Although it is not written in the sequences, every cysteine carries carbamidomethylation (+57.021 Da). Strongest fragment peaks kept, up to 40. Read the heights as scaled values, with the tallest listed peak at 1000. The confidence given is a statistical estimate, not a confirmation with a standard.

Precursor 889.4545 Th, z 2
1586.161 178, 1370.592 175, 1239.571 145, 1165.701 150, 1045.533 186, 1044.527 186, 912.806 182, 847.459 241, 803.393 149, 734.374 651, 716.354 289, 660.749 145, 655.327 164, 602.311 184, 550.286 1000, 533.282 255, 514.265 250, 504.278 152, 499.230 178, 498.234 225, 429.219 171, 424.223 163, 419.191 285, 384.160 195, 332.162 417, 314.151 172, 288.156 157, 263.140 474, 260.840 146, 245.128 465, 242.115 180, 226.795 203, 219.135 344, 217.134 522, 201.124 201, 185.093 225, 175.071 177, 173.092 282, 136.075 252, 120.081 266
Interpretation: TASLSAANSQIPSPFSSL
Reliability: high, 90%
Precursor error: +2.8 ppm
Backbone bonds with an ion: 8 of 17
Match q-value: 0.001
Peptide ends: one end was not made by the enzyme
Order taken from the database: T1-A2, S3-A7, P12-S13, P14-S16, S17-L18
Peak labels: 550.286 is y(5); 734.374 is y(7); 217.134 is PF-CO internal; 245.128 is PF internal; 332.162 is SPF internal; 219.135 is y(2); 716.354 is b(8); 419.191 is SPFS internal; 173.092 is b(2); 120.081 is immonium F; 847.459 is y(8); 185.093 is PS internal; 201.124 is y(2)-H2O; 1045.533 is y(10)-NH3; 1044.527 is b(11); 602.311 is b(7); 242.115 is b(3)-H2O; 175.071 is SS internal; 314.151 is SPF-H2O internal; 288.156 is y(3)-H2O; 803.393 is b(9)

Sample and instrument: Sample from Olea europaea subsp. europaea. Experimental condition: strain: cultivar Galega vulgar, embryogenic line; material: conditioned culture medium (secretome). Proteolytic enzyme: trypsin. Acquired on Orbitrap Exploris 240.